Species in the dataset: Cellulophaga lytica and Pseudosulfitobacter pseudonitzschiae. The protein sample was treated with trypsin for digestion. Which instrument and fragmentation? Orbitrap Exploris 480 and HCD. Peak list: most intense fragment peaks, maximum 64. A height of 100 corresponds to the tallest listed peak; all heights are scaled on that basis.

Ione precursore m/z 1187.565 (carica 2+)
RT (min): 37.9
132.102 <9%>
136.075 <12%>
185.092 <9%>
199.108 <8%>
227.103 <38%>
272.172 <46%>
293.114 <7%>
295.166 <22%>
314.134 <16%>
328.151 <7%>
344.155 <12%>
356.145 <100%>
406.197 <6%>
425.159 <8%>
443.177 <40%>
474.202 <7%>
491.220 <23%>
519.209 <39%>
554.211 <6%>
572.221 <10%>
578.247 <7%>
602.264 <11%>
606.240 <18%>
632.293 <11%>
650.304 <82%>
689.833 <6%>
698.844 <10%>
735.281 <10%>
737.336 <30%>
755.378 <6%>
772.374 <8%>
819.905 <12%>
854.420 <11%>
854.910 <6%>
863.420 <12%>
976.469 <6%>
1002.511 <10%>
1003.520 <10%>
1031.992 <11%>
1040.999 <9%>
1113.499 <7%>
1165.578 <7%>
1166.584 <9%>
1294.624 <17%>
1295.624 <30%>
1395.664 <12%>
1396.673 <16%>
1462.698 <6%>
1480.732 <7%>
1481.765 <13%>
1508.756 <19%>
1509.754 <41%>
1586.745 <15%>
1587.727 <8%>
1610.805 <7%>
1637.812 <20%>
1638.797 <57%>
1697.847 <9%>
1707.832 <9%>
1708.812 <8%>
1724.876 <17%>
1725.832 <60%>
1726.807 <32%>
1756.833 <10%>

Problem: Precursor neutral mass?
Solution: M = (m/z − 1.00728) × 2 = 2373.115 Da.

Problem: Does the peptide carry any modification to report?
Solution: No, none.

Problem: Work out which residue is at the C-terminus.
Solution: Leucine or isoleucine (L/I)

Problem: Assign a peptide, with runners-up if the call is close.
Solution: TGANFQGIGRYETIESPEEYI
ID confidence: firm

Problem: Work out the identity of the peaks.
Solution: 132.102 = y1 | 136.075 = imm Y | 295.166 = y2 | 314.134 = int(ESP) | 344.155 = b4 | 356.145 = int(PEE) | 406.197 = y3-H2O | 443.177 = int(ESPE) | 474.202 = b5-NH3 | 491.220 = b5 | 519.209 = int(PEEY) | 602.264 = b6-NH3 | 632.293 = y5-H2O | 650.304 = y5 | 737.336 = y6 | 1002.511 = b10 | 1003.520 = b10 iso1 | 1113.499 = b20-NH3(2+) | 1165.578 = b11 | 1166.584 = b11 iso1 | 1294.624 = b12 | 1395.664 = b13 | 1396.673 = b13 iso1 | 1508.756 = b14

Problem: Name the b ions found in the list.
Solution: b4, b5, b10, b11, b12, b13 and b14.

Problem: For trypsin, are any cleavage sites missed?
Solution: The enzyme failed to cut after R10, giving a count of 1.